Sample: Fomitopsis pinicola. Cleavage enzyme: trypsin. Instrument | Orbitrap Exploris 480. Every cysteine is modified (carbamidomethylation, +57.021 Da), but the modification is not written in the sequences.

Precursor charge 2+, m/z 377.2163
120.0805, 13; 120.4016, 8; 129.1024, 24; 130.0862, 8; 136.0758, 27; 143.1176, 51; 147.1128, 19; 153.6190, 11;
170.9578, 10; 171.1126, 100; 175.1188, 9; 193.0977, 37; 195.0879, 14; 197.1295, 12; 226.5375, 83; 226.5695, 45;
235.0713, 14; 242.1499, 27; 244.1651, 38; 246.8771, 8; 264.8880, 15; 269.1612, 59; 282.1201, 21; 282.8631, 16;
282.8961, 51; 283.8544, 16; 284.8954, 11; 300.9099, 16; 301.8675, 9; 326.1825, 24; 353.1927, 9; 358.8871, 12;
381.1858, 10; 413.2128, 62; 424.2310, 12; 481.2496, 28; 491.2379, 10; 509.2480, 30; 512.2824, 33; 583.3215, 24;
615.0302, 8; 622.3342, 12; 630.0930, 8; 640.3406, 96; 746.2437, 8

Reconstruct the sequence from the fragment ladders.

With a charge of 2+, the precursor at m/z 377.2163 amounts to 752.418 Da as a neutral molecule.

The y-ion series, read from the C-terminus, with a start of 19.018 (water plus a proton):
y2 269.1612: +250.1434 = tentatively H + L/I, order unknown
y3 326.1825: +57.0213 = G
y4 413.2128: +87.0303 = S
y5 512.2824: +99.0696 = V
y6 583.3215: +71.0391 = A
y7 640.3406: +57.0191 = G
Gap between the last y ion and the whole peptide (MH+): 113.08 = L/I

The b-ion series, read from the N-terminus, with a start of 1.007 (one proton):
b2 171.1126: +170.1053 = tentatively A + V, or G + L/I, order unknown
b3 242.1499: +71.0373 = A
b 622.3342: +380.1843 = an unassigned stretch
Final b -> MH+ less water: 113.08 = L/I

From b 622.3342, y 269.1612 and the neutral mass: 137.06 = H

Matched to LGAVSGHL, 752.418 Da calc. The ladders do not distinguish L from I.

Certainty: near certain, 99%
Peak labels: b2 (171.1126); y7 (640.3406); y4 (413.2128); y2 (269.1612); a2 (143.1176); y5 (512.2824); b3 (242.1499); y3 (326.1825); y6 (583.3215); internal-SGH (282.1201); internal-GH (195.0879); b7 (622.3342); internal-VSGH (381.1858)